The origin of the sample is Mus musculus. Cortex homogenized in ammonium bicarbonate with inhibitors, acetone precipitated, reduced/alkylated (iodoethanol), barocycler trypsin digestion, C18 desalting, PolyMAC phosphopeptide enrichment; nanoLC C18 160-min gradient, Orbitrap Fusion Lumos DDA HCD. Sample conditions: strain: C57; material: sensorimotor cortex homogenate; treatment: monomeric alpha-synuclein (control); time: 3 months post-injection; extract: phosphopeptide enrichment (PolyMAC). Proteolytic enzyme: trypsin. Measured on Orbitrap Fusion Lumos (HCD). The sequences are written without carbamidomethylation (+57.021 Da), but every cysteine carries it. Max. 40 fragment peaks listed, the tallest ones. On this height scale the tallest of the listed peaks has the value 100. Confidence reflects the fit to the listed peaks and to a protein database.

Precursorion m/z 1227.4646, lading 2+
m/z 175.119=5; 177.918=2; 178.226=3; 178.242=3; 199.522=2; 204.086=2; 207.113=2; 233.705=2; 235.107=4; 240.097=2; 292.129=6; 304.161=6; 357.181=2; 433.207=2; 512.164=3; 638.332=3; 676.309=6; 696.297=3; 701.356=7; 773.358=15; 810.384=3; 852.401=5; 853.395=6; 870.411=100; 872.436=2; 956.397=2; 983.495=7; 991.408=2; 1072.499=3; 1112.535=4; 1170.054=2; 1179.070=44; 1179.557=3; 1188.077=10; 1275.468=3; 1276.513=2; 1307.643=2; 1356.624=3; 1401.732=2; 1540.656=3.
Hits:
1. YAGLDDT(+79.97)DS(+79.97)EDELPPGWEER | 99%
Modifications: phosphorylation on T7 and phosphorylation on S9 | Molecular formula: C98H142N24O46P2 | Calculated mass: 2452.8985 Da | Share of listed intensity explained: 61% | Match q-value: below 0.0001 | Species: Mus musculus | Residues the ladder does not order: Y1-A2, L4-S9, E10-D11, G16-W17
What each peak is:
m/z 175.119=5 y1; 177.918=2 unassigned; 178.226=3 unassigned; 178.242=3 unassigned; 199.522=2 unassigned; 204.086=2 unassigned; 207.113=2 a2; 233.705=2 unassigned; 235.107=4 b2; 240.097=2 unassigned; 292.129=6 b3; 304.161=6 y2; 357.181=2 unassigned; 433.207=2 y3; 512.164=3 unassigned; 638.332=3 unassigned; 676.309=6 y5; 696.297=3 int(PPGWEE); 701.356=7 unassigned; 773.358=15 y6; 810.384=3 unassigned; 852.401=5 y7-H2O; 853.395=6 y7-NH3; 870.411=100 y7; 872.436=2 unassigned; 956.397=2 unassigned; 983.495=7 y8; 991.408=2 unassigned; 1072.499=3 unassigned; 1112.535=4 y9; 1170.054=2 unassigned; 1179.070=44 unassigned; 1179.557=3 unassigned; 1188.077=10 unassigned; 1275.468=3 unassigned; 1276.513=2 unassigned; 1307.643=2 unassigned; 1356.624=3 y11; 1401.732=2 unassigned; 1540.656=3 y13-H3PO4.